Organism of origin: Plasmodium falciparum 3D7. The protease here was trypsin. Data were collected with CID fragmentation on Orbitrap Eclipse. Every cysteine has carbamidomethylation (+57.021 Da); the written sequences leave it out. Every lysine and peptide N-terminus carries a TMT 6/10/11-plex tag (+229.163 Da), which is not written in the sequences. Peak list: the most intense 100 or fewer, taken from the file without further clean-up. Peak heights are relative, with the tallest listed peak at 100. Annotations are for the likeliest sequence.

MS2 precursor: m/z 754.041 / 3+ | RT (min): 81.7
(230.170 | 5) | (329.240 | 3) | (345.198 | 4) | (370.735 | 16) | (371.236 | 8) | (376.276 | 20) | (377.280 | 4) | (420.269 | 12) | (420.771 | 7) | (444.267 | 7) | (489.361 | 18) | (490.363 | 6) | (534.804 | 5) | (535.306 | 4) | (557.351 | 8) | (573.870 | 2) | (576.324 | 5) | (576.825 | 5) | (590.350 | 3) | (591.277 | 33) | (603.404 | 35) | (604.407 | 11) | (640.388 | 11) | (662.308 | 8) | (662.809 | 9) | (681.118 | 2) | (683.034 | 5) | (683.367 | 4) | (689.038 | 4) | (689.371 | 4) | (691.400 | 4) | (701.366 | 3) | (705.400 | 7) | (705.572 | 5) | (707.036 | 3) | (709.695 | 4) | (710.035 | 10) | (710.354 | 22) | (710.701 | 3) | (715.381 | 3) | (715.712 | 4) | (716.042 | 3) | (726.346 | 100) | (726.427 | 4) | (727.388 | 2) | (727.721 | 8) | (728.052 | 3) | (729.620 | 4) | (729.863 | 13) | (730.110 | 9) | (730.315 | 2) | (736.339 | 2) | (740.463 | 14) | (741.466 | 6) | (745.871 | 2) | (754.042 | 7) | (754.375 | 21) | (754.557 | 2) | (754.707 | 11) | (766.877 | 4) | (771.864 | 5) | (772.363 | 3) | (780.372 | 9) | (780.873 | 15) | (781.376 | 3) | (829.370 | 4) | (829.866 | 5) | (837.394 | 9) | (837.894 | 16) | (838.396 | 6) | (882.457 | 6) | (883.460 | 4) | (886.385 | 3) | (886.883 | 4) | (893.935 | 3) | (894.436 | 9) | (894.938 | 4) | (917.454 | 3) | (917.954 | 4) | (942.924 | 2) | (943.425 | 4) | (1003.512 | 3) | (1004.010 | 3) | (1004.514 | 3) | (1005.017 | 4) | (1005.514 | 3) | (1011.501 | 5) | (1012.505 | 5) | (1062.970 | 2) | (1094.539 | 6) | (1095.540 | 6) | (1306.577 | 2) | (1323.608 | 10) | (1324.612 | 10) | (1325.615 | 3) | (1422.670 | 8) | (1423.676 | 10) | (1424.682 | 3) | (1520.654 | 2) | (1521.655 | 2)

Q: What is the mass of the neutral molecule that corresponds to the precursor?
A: The m/z less the proton mass (1.00728), all multiplied by 3, is 2259.101 Da.

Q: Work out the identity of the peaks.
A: 376.276 y(1) | 489.361 y(2) | 603.404 y(3) | 740.463 y(4) | 370.735 y(4)^2 | 420.269 y(5)^2 | 534.804 y(7)^2 | 329.240 b(1) | 590.350 b(3) | 882.457 b(5) | 1011.501 b(6) | 1520.654 b(10) | 886.385 b(12)^2 | 942.924 b(13)^2 | 576.324 y(8)-98^2 | 917.454 y(13)-98^2 | 1094.539 b(7)-98 | 1323.608 b(9)-98 | 1422.670 b(10)-98 | 780.372 b(11)-98^2 | 837.394 b(12)-98^2 | 893.935 b(13)-98^2 | 754.042 precursor^3 | 230.170 cleaved tag | 371.236 y(4)^2 13C | 377.280 y(1) 13C | 420.771 y(5)^2 13C | 490.363 y(2) 13C | 535.306 y(7)^2 13C | 576.825 y(8)-98^2 13C | 604.407 y(3) 13C | 741.466 y(4) 13C | 780.873 b(11)-98^2 13C | 781.376 b(11)-98^2 13C2 | 837.894 b(12)-98^2 13C | 838.396 b(12)-98^2 13C2 | 883.460 b(5) 13C | 886.883 b(12)^2 13C | 917.954 y(13)-98^2 13C | 943.425 b(13)^2 13C | 1012.505 b(6) 13C | 1095.540 b(7)-98 13C | 1324.612 b(9)-98 13C | 1325.615 b(9)-98 13C2 | 1423.676 b(10)-98 13C | 1424.682 b(10)-98 13C2 | 1521.655 b(10) 13C

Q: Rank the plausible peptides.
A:
* VFNEYET(ph)NDVHNIK, 99%

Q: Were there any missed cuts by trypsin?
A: Zero.

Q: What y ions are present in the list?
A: y1, y2, y3, y4, y5 and y7.

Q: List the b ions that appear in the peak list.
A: b1, b3, b5, b6, b10, b12 and b13.